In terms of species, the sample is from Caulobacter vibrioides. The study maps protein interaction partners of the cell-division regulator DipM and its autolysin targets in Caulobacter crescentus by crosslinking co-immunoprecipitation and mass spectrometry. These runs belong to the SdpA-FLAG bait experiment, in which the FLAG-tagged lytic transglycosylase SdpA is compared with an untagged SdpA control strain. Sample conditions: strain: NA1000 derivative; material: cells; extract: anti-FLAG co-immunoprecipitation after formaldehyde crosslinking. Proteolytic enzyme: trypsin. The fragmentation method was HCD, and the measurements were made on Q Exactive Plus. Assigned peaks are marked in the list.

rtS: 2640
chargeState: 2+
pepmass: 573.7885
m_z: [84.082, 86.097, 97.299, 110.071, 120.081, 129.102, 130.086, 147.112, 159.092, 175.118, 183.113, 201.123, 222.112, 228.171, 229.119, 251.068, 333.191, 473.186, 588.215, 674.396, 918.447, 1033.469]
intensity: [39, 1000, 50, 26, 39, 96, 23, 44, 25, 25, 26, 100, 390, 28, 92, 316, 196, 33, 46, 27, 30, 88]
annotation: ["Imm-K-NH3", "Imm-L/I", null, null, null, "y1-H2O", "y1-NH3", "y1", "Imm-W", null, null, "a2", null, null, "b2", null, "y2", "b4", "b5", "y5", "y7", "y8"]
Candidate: IDEDDLIWK - 0.99
Modifications: none
Molecular formula: C52H79N11O18
Matched intensity: 67%
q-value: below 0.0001
Protein: Peptidyl-tRNA hydrolase family protein ArfB (arfB, A0A0H3C7J9)
Measured neutral mass: 1145.562 Da
Stretches of unproven order: E3-D4